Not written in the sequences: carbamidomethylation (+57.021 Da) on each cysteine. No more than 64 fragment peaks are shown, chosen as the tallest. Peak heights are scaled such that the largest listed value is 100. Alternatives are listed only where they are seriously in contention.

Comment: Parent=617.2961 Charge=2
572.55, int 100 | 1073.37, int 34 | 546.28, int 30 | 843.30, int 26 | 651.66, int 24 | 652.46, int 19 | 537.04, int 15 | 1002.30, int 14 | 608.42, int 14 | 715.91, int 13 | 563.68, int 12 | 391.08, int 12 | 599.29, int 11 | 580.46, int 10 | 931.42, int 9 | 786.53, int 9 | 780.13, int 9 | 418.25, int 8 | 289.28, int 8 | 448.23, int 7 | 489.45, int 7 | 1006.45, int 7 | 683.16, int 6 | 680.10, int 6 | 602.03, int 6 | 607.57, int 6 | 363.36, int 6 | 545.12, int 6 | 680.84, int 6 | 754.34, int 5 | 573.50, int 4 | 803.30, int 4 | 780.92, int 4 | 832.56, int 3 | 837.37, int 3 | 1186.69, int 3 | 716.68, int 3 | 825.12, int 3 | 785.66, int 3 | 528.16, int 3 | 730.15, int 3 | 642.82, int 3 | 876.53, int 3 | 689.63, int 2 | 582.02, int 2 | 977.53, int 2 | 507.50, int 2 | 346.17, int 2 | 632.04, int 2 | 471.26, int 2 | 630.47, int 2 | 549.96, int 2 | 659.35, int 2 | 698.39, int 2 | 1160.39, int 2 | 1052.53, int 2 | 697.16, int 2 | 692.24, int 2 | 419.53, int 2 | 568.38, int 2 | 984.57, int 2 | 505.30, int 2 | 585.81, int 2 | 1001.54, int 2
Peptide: GIGYGPGGGSGAAAAA (confidence 0.99)
Molecular formula: C52H80N16O19; Monoisotopic mass: 1232.5786 Da; Mass error: -0.7 ppm; Matched intensity: 28%; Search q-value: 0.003; Organism: Nephila pilipes; Order not shown by the fragments: G1-G3, G9-S10, G11-A12
Fragment annotation: b14 (1073.37), y12 (843.30), b13 (1002.30), precursor-H2O 2+ (608.42), b4 (391.08), b12 (931.42), y11 (786.53), b5 (448.23), y13 (1006.45), b7 (602.03), b6 (545.12), b10 (803.30), b8 (659.35)

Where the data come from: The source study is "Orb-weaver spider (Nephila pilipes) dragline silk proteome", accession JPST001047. The sample was prepared from Nephila pilipes. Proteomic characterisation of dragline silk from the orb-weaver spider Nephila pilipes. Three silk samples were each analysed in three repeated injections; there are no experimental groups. The digesting enzyme was trypsin. MS/MS acquired on LTQ Orbitrap. MS2 resolution: low (0.5 m/z tolerance).